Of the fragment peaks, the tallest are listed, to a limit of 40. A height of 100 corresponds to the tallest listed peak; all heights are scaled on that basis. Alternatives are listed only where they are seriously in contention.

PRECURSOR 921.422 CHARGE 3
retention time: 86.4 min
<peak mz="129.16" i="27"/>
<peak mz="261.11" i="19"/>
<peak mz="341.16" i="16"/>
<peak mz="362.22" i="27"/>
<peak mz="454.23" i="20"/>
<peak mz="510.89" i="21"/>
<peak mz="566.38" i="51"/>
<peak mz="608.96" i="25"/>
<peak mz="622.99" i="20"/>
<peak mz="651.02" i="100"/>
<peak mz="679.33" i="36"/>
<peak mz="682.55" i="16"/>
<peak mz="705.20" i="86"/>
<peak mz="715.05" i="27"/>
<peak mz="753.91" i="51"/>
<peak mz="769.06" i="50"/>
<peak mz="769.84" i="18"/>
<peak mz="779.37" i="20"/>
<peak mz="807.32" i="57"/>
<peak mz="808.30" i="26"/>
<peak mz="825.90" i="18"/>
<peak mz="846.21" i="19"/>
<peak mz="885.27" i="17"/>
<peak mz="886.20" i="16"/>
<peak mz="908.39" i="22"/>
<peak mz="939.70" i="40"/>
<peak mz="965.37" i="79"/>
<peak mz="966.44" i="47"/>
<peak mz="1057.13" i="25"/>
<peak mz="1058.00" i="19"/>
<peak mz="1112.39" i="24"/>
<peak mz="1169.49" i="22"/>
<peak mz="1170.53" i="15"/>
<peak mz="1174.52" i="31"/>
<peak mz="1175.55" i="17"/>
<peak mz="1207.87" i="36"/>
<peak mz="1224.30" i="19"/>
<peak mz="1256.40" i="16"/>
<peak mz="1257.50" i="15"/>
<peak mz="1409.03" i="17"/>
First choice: (-17.03)-QLPDKWQHDLFDSGFGTGAGMETGGK (prob. 90%)
Modified residues: cyclisation to pyroglutamate on the N-terminus | Calculated mass: 2761.2442 Da | Bond coverage: 11 of 25 | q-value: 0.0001 | Protein: THO complex subunit 4-B (alyref-b, Q6GLW1) | Measured neutral mass: 2761.244 Da
Ions assigned: 261.11 is y3 +GGK; 362.22 is y4 +T; 679.33 is y7 +GME; 807.32 is y9 +GA; 908.39 is y10 +T; 965.37 is y11 +G; 1112.39 is y12 +F; 1169.49 is y13 +G; 1256.40 is y14 +S; 566.38 is b9^2; 622.99 is b10^2 +L; 753.91 is b12^2 +FD; 825.90 is b14^2 +SG; 129.16 is y1-18; 808.30 is y9 isotope; 966.44 is y11 isotope; 1170.53 is y13 isotope; 1257.50 is y14 isotope

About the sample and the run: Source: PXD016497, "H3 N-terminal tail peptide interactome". Organism of origin: Xenopus laevis. The sample: material: egg extract; extract: biotinylated H3.3 N-terminal tail peptide pull-down, streptavidin beads. Enzyme used for proteolysis: trypsin. Instrument used: Orbitrap Fusion. Fragmentation used: HCD. Fragment masses are of low resolution, good to about 0.5 m/z.